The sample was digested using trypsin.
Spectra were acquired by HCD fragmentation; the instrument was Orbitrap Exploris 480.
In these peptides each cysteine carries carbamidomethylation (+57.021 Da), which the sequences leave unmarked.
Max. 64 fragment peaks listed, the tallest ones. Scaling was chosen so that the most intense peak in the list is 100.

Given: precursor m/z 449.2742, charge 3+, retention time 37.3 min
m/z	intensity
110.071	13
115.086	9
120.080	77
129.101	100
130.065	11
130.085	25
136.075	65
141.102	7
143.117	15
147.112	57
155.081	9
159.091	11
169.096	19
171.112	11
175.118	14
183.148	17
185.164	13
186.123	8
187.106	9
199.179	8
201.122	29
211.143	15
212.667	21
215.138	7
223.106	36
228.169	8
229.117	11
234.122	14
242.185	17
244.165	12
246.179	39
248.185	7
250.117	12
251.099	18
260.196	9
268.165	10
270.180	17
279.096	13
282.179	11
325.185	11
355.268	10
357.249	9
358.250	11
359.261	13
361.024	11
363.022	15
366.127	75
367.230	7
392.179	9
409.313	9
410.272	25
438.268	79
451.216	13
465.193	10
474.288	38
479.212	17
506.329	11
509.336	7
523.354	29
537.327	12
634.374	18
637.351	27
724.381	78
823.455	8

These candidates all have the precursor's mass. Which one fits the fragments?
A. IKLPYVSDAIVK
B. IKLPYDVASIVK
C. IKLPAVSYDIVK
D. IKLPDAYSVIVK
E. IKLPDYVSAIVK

The answer is C.

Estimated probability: 99%
Fragment matches: y1-H2O 129.101; y6 724.381; internal-SYD 366.127; Imm-Y 136.075; y1 147.112; y2 246.179; y4 474.288; b5 523.354; y5 637.351; y1-NH3 130.085; internal-KLPA 410.272; internal-SYDI 479.212; b2 242.185; y3 359.261; internal-LPA 282.179; b5-NH3 506.329; internal-PAV 268.165; internal-VSYD 465.193; b3 355.268; internal-YDI 392.179; y2-H2O 228.169; y7 823.455